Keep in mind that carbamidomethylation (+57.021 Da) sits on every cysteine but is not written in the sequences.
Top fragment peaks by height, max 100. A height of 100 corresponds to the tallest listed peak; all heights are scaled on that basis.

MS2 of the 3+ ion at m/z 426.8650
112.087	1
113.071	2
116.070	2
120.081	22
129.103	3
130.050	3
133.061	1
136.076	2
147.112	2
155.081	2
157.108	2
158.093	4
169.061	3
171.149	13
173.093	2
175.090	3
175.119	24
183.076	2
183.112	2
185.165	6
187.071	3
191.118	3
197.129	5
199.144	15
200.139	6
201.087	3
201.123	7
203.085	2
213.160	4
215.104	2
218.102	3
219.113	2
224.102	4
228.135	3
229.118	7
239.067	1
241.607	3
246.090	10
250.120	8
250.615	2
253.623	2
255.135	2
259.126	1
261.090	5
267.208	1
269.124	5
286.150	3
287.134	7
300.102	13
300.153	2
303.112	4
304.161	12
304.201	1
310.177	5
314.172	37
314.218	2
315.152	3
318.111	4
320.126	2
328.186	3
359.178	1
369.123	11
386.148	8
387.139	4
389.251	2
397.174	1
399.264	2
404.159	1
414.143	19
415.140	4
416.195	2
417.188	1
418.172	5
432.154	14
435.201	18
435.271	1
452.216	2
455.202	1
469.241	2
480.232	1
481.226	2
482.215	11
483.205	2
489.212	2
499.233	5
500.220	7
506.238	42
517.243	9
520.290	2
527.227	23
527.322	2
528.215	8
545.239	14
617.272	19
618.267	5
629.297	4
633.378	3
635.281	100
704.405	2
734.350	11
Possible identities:
1) EGMNIVEAMER [near certain]
Mods: none
Elemental formula: C51H87N15O19S2
Monoisotopic mass: 1277.5744 Da
Precursor error: -1.0 ppm
Cleavages seen: 9 of 10
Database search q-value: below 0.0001
Observed mass: 1277.573 Da
Explained peaks: 112.087 immonium R-NH3; 157.108 y_1-H2O; 158.093 y_1-NH3; 169.061 b_2-H2O; 173.093 internal EA-CO; 175.090 internal AM-CO; 175.119 y_1; 183.076 internal EA-H2O; 185.165 internal IV-CO; 187.071 b_2; 200.139 internal NI-CO; 201.087 internal EA; 201.123 internal VE-CO; 203.085 internal AM; 213.160 internal IV; 218.102 y_3^2+; 228.135 internal NI; 229.118 internal VE; 246.090 internal MN; 253.623 y_4^2+; 261.090 internal ME; 286.150 y_2-H2O; 287.134 y_2-NH3; 300.102 b_3-H2O; 300.153 internal VEA; 303.112 internal GMN; 304.161 y_2; 318.111 b_3; 404.159 a_4; 414.143 b_4-H2O; 416.195 internal GMNI; 417.188 y_3-H2O; 418.172 y_3-NH3; 432.154 b_4; 435.201 y_3; 489.212 y_4-NH3; 506.238 y_4; 517.243 a_5; 527.227 b_5-H2O; 528.215 b_5-NH3; 545.239 b_5; 617.272 y_5-H2O; 635.281 y_5; 734.350 y_6

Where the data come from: Species listed for the study: Homo sapiens and Mus musculus. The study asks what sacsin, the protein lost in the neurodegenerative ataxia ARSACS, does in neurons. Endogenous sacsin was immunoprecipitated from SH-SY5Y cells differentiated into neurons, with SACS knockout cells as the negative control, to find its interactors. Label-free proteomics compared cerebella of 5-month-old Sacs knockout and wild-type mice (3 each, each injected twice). Sample details: strain: C57BL/6; material: cerebellum; genotype: Sacs knockout; extract: whole tissue lysate (8 M urea); method: Orbitrap Exploris 480. Proteins were subjected to digestion with trypsin. These are HCD spectra.